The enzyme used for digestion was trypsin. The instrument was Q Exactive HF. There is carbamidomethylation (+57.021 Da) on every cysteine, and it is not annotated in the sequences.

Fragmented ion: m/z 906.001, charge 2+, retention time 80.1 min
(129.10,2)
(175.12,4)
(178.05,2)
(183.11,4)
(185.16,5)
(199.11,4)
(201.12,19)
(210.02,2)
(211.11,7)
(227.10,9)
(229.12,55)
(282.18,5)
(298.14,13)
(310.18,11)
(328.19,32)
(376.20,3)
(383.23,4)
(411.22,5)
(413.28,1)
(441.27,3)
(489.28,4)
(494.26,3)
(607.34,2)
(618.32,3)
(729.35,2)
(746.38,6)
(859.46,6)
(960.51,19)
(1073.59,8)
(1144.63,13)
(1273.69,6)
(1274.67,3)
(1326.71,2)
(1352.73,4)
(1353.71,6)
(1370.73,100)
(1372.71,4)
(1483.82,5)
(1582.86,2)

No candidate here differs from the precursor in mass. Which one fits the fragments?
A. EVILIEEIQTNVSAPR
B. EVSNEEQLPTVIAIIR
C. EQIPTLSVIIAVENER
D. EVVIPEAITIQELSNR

Choice D (EVVIPEAITIQELSNR). Matched b and y ions: 3 for A, 3 for B, 1 for C and 16 for D.

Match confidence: 99%
Fragment annotation:
- 175.12: y1
- 376.20: y3
- 489.28: y4
- 618.32: y5
- 746.38: y6
- 859.46: y7
- 960.51: y8
- 1073.59: y9
- 1144.63: y10
- 1273.69: y11
- 1370.73: y12
- 1483.82: y13
- 1582.86: y14
- 229.12: b2
- 328.19: b3
- 441.27: b4
- 729.35: y6-NH3
- 1352.73: y12-H2O
- 1353.71: y12-NH3
- 211.11: b2-H2O
- 310.18: b3-H2O
- 201.12: a2
- 413.28: a4
- 199.11: internal-PE-CO
- 227.10: internal-PE
- 298.14: internal-PEA
- 411.22: internal-IPEA